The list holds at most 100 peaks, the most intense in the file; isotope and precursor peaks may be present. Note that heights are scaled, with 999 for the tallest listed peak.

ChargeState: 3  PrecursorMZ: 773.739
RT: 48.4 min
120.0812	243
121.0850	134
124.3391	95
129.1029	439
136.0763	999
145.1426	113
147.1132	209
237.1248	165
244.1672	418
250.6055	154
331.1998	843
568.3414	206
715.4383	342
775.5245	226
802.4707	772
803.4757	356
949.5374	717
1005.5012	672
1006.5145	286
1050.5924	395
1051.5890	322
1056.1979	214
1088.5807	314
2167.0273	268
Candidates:
1. KQATYGDAGLTYTFSGLTLSPK, 90%
Theoretical neutral mass: 2318.1794 Da
Explained intensity: 76%
Bond coverage: 8 of 21
Protein: DNA oxidative demethylase ALKBH2 (ALKBH2, Q6NS38)
Position in protein: 111-132
Organism: Homo sapiens
Order not shown by the fragments: K1-L10, T11-Y12, G16-L19
Annotated peaks:
immonium F 120.0812
y1-H2O 129.1029
immonium Y 136.0763
y1 147.1132
y2 244.1672
y3 331.1998
y7 715.4383
y8 802.4707
y8 M+1 803.4757
y9 949.5374
b10 1005.5012
y10 1050.5924
y10 M+1 1051.5890

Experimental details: Sample species: Homo sapiens. The digesting enzyme was trypsin. Fragmentation was carried out by HCD.